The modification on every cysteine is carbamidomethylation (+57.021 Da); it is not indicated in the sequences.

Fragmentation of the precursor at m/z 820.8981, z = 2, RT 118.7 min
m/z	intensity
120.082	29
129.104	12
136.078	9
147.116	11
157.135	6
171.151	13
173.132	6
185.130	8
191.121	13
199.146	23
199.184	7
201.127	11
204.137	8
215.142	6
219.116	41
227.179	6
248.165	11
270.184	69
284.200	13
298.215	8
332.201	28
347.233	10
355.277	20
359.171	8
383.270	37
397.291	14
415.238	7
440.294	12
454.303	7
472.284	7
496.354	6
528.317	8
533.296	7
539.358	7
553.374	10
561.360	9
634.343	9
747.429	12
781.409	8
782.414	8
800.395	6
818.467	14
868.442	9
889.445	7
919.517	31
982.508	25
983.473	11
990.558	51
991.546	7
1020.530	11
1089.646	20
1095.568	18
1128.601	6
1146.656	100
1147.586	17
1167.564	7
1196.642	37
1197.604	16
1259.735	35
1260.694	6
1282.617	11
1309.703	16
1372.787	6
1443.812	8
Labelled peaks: immonium F (120.082); y(1)-H2O (129.104); y(2) (204.137); b(3) (359.171); y(5) (533.296); y(8) (889.445); y(10) (1167.564); y(11) (1282.617)
Ranking:
#1 NPFDFMENISLEGK	50%

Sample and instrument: Taxon: Homo sapiens. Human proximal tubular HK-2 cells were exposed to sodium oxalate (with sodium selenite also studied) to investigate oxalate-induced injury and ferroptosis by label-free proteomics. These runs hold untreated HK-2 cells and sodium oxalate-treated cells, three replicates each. Experimental condition: strain: HK-2; material: cells. Protease used: trypsin. Instrument = Q Exactive; fragmentation = HCD.